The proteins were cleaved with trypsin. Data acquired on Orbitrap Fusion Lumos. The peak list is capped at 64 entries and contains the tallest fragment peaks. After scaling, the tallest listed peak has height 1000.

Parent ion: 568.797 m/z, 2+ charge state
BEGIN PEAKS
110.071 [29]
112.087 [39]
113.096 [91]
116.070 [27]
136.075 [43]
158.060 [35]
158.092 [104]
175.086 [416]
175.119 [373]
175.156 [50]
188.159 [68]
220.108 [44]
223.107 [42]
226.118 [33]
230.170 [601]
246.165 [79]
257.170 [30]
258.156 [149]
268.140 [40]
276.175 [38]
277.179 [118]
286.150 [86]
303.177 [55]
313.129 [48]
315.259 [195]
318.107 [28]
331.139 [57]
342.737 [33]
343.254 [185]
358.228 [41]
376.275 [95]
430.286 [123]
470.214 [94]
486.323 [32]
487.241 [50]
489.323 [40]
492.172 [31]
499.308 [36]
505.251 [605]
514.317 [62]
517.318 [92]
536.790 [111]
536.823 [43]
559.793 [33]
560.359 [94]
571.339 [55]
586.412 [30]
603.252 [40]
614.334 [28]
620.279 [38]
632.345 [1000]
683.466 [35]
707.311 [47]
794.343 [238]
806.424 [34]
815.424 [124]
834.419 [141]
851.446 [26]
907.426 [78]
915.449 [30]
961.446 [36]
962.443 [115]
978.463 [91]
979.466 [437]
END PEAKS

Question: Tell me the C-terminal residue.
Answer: R = arginine.

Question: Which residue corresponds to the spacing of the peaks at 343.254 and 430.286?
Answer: Gap of 87.032 observed, consistent with residue mass 87.032 for serine (S).

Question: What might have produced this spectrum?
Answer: (+229.16)-ISSDW(+15.99)QR
Probability: 0.90
Competing matches: n/a

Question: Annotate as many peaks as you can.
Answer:
ion	m/z
imm(R-NH3)	112.09
y(1)-NH3	158.09
y(1)	175.12
tag ion	230.17
y(2)-NH3	286.15
y(2)	303.18
a(1)	315.26
internal-DW(+15.99)	318.11
internal-W(+15.99)Q	331.14
b(1)	343.25
b(2)	430.29
y(3)-H2O	487.24
a(3)	489.32
internal-SSDW(+15.99)	492.17
b(3)-H2O	499.31
y(3)	505.25
b(3)	517.32
p-H2O++	559.79
y(4)-NH3	603.25
b(4)-H2O	614.33
y(4)	620.28
b(4)	632.35
y(5)	707.31
y(6)	794.34
a(5)	806.42
b(5)	834.42

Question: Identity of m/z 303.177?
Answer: m/z 303.177 is assigned as y(2), that is, the last 2 residues (QR), charge 1+.

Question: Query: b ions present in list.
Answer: b1, b2, b3, b4 and b5.